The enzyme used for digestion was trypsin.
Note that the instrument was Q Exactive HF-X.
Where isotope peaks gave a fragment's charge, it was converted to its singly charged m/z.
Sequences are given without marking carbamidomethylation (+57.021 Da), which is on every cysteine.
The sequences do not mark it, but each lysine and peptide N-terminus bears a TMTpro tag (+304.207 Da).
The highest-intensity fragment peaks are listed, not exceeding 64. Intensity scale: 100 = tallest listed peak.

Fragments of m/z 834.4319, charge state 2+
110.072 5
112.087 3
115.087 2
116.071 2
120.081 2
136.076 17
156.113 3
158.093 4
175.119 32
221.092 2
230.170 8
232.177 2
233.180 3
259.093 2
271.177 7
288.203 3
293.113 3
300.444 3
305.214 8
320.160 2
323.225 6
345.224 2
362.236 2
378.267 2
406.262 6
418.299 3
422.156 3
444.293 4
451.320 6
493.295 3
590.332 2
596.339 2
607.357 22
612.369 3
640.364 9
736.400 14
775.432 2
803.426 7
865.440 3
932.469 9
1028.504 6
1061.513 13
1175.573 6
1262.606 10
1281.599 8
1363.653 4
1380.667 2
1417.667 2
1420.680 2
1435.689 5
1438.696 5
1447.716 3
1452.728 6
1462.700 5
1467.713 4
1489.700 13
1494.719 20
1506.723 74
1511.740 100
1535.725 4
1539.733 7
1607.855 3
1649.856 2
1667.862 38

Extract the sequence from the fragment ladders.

Neutral precursor mass: 1666.849 Da, from m/z 834.4319 at charge 2+.

y ions, from the C-terminus, starting at water plus a proton (19.018):
y1 175.119: +156.101 = R
y2 288.203: +113.084 = L/I
y? 444.293: +156.090 = a gap that fits R, or G + V (order open)
y? 607.357: +163.064 = Y
y? 736.400: +129.043 = E
y? 865.440: +129.040 = E
y? 1028.504: +163.064 = Y
y? 1175.573: +147.069 = F
y? 1262.606: +87.033 = S
From the last y ion to the whole peptide (MH+): 405.25 = T with the terminal +304.21

b series | from N-terminus | start H+ (1.007):
b1 406.262: +405.255 = T with the terminal +304.21
b2 493.295: +87.033 = S
b3 640.364: +147.069 = F
b4 803.426: +163.062 = Y
b5 932.469: +129.043 = E
b6 1061.513: +129.044 = E
b8 1281.599: +220.086 = a gap that fits G + Y (order open)
b9 1380.667: +99.068 = V
Mass difference, last b ion to MH+ minus H2O: 269.18 = a gap that fits L/I + R (order open)

Between the cleavages of b 1281.599 and y 444.293, by the precursor mass: 57.03 = G

The match is TSFYEEYGVIR (calculated mass 1666.853 Da). The masses do not tell L from I, so that choice is not read from the ladders.

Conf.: 0.99
Explained peaks:
112.087  imm R-17
120.081  imm F
136.076  imm Y
158.093  y1-17
175.119  y1
271.177  y2-17
288.203  y2
305.214  whole tag
320.160  internal YGV
378.267  a1
406.262  b1
422.156  internal YEE
444.293  y4
493.295  b2
590.332  y5-17
607.357  y5
612.369  a3
640.364  b3
736.400  y6
775.432  a4
803.426  b4
865.440  y7
932.469  b5
1028.504  y8
1061.513  b6
1175.573  y9
1262.606  y10
1281.599  b8
1380.667  b9
1667.862  prec